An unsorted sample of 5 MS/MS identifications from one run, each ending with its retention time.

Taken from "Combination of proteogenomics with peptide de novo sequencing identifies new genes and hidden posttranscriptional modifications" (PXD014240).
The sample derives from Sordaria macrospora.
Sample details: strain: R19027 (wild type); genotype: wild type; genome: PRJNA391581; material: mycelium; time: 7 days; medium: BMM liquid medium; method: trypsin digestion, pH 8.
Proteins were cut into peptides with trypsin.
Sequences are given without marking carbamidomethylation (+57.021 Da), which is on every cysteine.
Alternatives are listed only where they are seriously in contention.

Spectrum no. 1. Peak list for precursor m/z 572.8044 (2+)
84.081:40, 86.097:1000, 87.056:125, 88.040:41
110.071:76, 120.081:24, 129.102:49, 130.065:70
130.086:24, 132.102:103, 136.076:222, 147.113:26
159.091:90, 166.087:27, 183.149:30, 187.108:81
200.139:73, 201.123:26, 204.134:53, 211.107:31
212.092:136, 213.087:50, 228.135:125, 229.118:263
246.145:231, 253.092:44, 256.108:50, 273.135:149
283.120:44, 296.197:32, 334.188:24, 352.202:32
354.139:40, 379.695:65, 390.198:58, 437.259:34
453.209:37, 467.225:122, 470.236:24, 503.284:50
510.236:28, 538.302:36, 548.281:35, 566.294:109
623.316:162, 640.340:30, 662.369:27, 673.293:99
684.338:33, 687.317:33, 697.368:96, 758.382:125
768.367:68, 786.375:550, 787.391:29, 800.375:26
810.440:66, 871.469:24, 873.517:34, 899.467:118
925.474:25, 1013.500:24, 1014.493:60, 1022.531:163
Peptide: ITHDVGYINL
Confidence: 99%
Close rivals: none
Interpreted peaks: imm(L/I) at 86.097, imm(N) at 87.056, imm(D) at 88.040, imm(H) at 110.071, y1 at 132.102, imm(Y) at 136.076, y2-H2O at 228.135, y2-NH3 at 229.118, y2 at 246.145, internal HD at 253.092, b3-H2O at 334.188, b3 at 352.202, internal THD at 354.139, internal THDV at 453.209, b4 at 467.225, a5 at 538.302, b5-H2O at 548.281, b5 at 566.294, b6 at 623.316, a7 at 758.382, b7-H2O at 768.367, b7 at 786.375, a8 at 871.469, b8 at 899.467, b9 at 1013.500, y9-NH3 at 1014.493
Retention time: 49.6 min

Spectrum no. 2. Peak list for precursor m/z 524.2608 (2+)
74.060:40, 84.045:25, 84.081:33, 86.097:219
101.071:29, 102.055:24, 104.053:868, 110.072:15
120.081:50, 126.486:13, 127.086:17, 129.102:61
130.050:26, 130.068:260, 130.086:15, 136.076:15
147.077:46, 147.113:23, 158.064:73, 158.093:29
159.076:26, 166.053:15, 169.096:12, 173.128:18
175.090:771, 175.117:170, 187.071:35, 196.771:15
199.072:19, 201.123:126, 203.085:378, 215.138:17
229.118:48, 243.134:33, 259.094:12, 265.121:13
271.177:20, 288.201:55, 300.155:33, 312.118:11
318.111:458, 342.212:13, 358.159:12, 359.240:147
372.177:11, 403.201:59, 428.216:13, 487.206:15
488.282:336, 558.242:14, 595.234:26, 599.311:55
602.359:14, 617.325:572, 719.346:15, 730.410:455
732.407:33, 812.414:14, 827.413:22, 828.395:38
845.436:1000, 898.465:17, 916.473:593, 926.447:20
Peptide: MADLEEALR
Confidence: 99%
Close rivals: none
Interpreted peaks: imm(E-H2O) at 84.045, imm(L/I) at 86.097, imm(E) at 102.055, imm(M) at 104.053, y1-NH3 at 158.093, internal AD-CO at 159.076, a2 at 175.090, y1 at 175.117, internal AD at 187.071, internal DL-CO at 201.123, b2 at 203.085, internal LE-CO at 215.138, internal DL at 229.118, internal LE at 243.134, internal EE at 259.094, y2-NH3 at 271.177, y2 at 288.201, internal ADL at 300.155, b3 at 318.111, y3-NH3 at 342.212, internal DLE at 358.159, y3 at 359.240, internal LEE at 372.177, internal DLEE at 487.206, y4 at 488.282, y5-H2O at 599.311, y5 at 617.325, y6 at 730.410, y7 at 845.436, y8-H2O at 898.465, y8 at 916.473
Retention time: 43.3 min

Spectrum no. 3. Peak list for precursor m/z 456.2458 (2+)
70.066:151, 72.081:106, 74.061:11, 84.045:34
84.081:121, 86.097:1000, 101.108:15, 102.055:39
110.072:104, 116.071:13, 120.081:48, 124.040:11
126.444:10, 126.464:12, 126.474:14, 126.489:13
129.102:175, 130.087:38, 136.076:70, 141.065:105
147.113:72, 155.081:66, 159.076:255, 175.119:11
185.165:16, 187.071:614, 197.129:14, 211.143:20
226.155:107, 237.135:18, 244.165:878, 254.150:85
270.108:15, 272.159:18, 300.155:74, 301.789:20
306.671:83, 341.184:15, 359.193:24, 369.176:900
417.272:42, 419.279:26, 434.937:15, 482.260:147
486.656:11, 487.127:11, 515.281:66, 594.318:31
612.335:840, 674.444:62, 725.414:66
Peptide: GELPGVDPK
Confidence: 99%
Close rivals: none
Interpreted peaks: imm(P) at 70.066, imm(V) at 72.081, imm(E-H2O) at 84.045, imm(K-NH3) at 84.081, imm(L/I) at 86.097, imm(K) at 101.108, imm(E) at 102.055, y1-H2O at 129.102, y1-NH3 at 130.087, y1 at 147.113, internal PG at 155.081, a2 at 159.076, b2 at 187.071, internal LP at 211.143, y2-H2O at 226.155, y2 at 244.165, internal PGV at 254.150, a3 at 272.159, b3 at 300.155, y6++ at 306.671, y3-H2O at 341.184, y3 at 359.193, internal PGVD at 369.176, y5 at 515.281, y6-H2O at 594.318, y6 at 612.335, y7 at 725.414
Retention time: 24.7 min

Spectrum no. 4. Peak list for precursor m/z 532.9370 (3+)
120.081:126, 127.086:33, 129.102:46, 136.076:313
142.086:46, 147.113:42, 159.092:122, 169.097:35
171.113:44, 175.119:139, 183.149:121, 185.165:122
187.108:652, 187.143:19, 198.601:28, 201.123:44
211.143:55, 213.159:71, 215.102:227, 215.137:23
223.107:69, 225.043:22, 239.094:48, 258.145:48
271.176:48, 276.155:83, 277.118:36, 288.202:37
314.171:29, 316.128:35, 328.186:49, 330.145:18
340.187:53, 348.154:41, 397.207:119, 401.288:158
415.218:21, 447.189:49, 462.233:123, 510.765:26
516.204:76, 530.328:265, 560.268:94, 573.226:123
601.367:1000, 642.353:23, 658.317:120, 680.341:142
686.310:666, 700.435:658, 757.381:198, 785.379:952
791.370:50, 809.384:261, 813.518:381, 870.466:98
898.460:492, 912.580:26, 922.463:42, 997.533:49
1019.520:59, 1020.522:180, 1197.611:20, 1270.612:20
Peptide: DVISYPIEFAWEK
Confidence: 99%
Close rivals: none
Interpreted peaks: imm(F) at 120.081, y1-H2O at 129.102, imm(Y) at 136.076, y1 at 147.113, imm(W) at 159.092, a2 at 187.108, b2 at 215.102, y3-NH3++ at 223.107, y2-H2O at 258.145, y2 at 276.155, b3 at 328.186, internal SYP-H2O at 330.145, internal PIE at 340.187, internal SYP at 348.154, b4-H2O at 397.207, b4 at 415.218, y3 at 462.233, b5-H2O at 560.268, y5 at 680.341, y6-H2O at 791.370, y6 at 809.384, y7 at 922.463, y8 at 1019.520
Retention time: 87.2 min

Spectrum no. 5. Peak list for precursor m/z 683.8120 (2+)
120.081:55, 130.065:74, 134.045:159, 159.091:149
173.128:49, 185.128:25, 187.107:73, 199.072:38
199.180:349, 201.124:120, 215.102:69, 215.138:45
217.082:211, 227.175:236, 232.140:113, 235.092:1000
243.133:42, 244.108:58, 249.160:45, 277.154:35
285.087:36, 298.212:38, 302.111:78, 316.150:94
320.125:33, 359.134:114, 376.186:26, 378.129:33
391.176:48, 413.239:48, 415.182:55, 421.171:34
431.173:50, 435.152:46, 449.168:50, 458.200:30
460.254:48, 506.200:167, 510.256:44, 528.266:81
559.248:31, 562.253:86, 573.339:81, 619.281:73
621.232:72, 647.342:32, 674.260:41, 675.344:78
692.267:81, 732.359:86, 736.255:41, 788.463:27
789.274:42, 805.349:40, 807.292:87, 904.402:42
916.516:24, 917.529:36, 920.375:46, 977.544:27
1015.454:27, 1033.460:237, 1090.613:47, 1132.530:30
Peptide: ILADDFGWDVTD
Confidence: 99%
Close rivals: none
Interpreted peaks: imm(F) at 120.081, y1 at 134.045, imm(W) at 159.091, internal VT-CO at 173.128, internal LA at 185.128, internal DV-CO at 187.107, a2 at 199.180, internal VT at 201.124, internal DV at 215.102, y2-H2O at 217.082, b2 at 227.175, y2 at 235.092, internal GW at 244.108, b3 at 298.212, internal WD at 302.111, y3-H2O at 316.150, internal DFG at 320.125, internal GWD at 359.134, internal DDF at 378.129, internal FGW at 391.176, b4 at 413.239, internal LADD at 415.182, y4-H2O at 431.173, internal DDFG at 435.152, internal ADDF at 449.168, internal GWDV at 458.200, internal DFGW at 506.200, b5-H2O at 510.256, b5 at 528.266, b7 at 732.359, b9-H2O at 1015.454, b9 at 1033.460, b10 at 1132.530
Retention time: 88.9 min